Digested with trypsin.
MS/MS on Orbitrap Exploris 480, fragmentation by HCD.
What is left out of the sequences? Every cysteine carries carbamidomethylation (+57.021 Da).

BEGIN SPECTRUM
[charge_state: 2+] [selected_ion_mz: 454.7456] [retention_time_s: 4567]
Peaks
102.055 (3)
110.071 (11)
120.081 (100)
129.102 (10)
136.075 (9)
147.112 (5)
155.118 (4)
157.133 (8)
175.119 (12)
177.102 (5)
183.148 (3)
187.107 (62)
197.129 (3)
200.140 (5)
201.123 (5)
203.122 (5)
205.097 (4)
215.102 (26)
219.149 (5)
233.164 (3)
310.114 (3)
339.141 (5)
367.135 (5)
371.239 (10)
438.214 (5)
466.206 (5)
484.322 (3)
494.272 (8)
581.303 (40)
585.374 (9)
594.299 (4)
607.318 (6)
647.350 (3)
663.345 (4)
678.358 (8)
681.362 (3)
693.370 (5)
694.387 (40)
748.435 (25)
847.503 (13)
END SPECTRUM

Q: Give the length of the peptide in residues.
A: A total of 8 residues.

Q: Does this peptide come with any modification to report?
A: No, none to report.

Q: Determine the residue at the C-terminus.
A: Arginine, R.

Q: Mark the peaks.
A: 175.119 -> y1 | 494.272 -> y4 | 581.303 -> y5 | 694.387 -> y6 | 215.102 -> b2 | 187.107 -> a2 | 201.123 -> internal-IS | 120.081 -> imm F

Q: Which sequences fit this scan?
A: DVISTAFR
Probability: 95%
Alternative assignments: -

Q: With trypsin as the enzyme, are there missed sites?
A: The peptide contains none.

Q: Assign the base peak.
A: mz=120.081; ion=imm F; description=the immonium ion of phenylalanine

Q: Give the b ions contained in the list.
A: b2.